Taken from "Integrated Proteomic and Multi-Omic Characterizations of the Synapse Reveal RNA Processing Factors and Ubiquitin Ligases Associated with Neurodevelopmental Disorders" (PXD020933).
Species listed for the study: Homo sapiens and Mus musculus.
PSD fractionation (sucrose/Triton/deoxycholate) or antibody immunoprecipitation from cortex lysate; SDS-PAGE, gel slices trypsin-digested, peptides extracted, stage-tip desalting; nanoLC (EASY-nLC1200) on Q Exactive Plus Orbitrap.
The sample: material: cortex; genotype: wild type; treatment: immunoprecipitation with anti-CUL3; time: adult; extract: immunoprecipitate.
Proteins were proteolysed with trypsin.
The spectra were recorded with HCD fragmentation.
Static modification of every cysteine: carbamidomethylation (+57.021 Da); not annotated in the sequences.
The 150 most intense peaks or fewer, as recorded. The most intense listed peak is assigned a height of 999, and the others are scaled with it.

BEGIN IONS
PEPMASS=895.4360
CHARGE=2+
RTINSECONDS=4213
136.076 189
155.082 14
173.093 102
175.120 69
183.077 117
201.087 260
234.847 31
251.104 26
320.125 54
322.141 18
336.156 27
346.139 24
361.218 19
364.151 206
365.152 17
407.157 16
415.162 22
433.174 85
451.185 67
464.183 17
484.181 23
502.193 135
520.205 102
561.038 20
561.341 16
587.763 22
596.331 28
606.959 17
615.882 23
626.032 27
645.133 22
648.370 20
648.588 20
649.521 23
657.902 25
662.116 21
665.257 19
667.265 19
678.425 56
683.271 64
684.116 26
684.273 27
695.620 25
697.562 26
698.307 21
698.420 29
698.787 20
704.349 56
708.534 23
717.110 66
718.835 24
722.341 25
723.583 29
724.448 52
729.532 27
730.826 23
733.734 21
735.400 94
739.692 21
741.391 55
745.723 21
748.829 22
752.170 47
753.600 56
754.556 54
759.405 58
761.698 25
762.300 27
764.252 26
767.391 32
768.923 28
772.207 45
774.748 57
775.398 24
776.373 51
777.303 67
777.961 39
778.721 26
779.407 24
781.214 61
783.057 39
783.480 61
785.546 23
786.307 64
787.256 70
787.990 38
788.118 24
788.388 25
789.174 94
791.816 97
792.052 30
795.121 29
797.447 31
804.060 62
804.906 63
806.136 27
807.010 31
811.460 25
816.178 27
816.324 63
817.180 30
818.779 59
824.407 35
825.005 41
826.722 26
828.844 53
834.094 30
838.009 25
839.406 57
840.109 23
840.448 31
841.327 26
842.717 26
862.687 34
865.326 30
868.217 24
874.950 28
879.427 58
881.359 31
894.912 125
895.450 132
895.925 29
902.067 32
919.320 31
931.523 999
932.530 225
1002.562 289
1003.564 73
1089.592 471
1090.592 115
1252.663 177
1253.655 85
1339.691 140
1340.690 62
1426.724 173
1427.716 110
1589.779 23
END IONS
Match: [Acetyl]-SAYSSYSAPVSSSLSVR
Confidence: 0.85
Other possibilities: nothing close
Modified residues: acetylation on the N-terminus
Chemical formula: C77H120N20O29
Monoisotopic mass: 1788.8530 Da
Error: +2.5 ppm
Backbone bonds with an ion: 12 of 16
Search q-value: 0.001
Residues whose order the peaks leave open: S1-A2, P9-V10, S13-L14, S15-V16
Annotation: immonium Y = 136.076 | a(2) = 173.093 | y(1) = 175.120 | b(2)-H2O = 183.077 | b(2) = 201.087 | internal YS = 251.104 | internal AYS = 322.141 | a(3) = 336.156 | b(3)-H2O = 346.139 | y(3) = 361.218 | b(3) = 364.151 | b(3) iso1 = 365.152 | b(4)-H2O = 433.174 | b(4) = 451.185 | b(5)-H2O = 520.205 | y(5) = 561.341 | y(6) = 648.370 | b(6)-H2O = 683.271 | b(6)-H2O iso1 = 684.273 | y(7) = 735.400 | y(9) = 931.523 | y(9) iso1 = 932.530 | y(10) = 1002.562 | y(10) iso1 = 1003.564 | y(11) = 1089.592 | y(11) iso1 = 1090.592 | y(12) = 1252.663 | y(12) iso1 = 1253.655 | y(13) = 1339.691 | y(13) iso1 = 1340.690 | y(14) = 1426.724 | y(14) iso1 = 1427.716 | y(15) = 1589.779